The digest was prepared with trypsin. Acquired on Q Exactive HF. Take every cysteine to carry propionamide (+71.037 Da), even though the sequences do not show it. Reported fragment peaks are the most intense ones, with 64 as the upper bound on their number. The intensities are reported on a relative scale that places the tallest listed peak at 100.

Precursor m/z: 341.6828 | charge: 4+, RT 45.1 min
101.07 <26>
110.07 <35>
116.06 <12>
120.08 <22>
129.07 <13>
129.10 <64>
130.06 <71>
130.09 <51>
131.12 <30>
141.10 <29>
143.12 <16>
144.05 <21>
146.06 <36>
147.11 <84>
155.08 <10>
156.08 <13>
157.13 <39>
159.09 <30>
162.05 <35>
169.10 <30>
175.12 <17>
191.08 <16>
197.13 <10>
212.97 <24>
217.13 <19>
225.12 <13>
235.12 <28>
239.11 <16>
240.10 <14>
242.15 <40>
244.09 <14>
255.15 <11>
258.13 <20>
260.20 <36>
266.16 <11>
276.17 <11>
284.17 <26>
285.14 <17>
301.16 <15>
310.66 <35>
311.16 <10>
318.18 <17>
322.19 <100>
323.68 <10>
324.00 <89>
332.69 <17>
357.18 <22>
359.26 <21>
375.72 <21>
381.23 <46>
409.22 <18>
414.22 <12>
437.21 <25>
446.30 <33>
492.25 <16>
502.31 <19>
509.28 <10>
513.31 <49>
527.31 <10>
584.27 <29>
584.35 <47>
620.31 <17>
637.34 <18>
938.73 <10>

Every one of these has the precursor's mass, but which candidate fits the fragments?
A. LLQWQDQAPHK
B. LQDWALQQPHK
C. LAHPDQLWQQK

LQDWALQQPHK (B). Matched fragment ions of the b and y series: 3 for A, 9 for B and 2 for C.

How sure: almost certain
Ion assignments: 101.07 -> imm Q, 110.07 -> imm H, 129.10 -> y1-18, 130.09 -> y1-17, 147.11 -> y1, 159.09 -> imm W, 225.12 -> b2-17, 242.15 -> b2, 255.15 -> y4^2, 284.17 -> y2, 310.66 -> y5-17^2, 357.18 -> b3, 375.72 -> y6^2, 381.23 -> y3, 492.25 -> y4-17, 509.28 -> y4, 620.31 -> y5-17, 637.34 -> y5